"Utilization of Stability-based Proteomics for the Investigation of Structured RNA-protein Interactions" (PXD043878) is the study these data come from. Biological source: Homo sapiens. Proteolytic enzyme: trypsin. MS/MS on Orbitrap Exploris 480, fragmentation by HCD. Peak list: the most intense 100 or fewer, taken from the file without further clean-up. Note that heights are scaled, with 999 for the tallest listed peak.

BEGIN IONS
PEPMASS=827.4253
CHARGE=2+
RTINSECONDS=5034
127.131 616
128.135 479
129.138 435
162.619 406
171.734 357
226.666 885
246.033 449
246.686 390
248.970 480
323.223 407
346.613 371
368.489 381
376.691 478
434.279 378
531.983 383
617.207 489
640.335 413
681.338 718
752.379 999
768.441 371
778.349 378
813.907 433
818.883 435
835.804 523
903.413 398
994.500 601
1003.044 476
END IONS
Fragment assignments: b3 = 681.338; b4 = 752.379; b6 = 994.500; reporter = 127.131; reporter = 128.135; reporter = 129.138
Hits: {"(tmtpro)-C(mmts)LNALEELGTLQ": "tentative"}